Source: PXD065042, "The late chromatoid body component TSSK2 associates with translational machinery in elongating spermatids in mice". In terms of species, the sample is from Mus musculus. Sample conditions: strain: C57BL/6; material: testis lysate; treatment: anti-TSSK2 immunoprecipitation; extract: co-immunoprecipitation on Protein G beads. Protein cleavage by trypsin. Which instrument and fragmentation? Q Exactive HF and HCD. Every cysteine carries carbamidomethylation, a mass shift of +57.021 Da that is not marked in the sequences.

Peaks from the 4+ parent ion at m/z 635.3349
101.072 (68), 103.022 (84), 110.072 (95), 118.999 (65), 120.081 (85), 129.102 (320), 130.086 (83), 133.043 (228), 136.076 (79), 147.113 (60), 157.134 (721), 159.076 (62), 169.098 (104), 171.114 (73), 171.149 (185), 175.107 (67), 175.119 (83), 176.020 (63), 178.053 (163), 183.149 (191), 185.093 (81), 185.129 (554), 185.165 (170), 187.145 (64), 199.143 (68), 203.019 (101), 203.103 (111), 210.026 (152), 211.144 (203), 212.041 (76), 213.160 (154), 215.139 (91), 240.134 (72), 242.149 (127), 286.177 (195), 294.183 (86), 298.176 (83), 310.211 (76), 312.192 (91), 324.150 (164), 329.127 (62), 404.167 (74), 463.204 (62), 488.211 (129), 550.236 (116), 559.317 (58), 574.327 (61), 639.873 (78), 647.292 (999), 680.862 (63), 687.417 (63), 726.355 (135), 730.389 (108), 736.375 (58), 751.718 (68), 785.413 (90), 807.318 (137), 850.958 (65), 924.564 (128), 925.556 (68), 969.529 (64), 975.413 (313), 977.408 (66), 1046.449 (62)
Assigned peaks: y5 647.292, a2 157.134, b2 185.129, y8 975.413, imm C(cam) 133.043, internal-PL 211.144, b3 286.177, internal-PL-CO 183.149, internal-LV-CO 185.165, y5^2 324.150, internal-LV 213.160, y6 807.318, y8^2 488.211, internal-GLA 242.149, y4 550.236, internal-AP 169.098, internal-LT 215.139, internal-LTP 312.192, internal-LTP-H2O 294.183, y1 175.119, internal-PS 185.093, internal-PLV 310.211, y6^2 404.167, internal-GL 171.114, internal-APA 240.134, y20^3 751.718, imm Q 101.072, internal-LT-CO 187.145, internal-PAC 329.127, y3 463.204, y9 1046.449
Peptide candidates:
  ALTPLVDEVKQKGLAPACPSCQR [0.90]
PTMs: only the fixed ones
Molecular formula: C108H184N32O34S2
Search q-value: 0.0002
Source protein: Testis-specific serine kinase substrate (Tsks, O54887)
Location: 464-486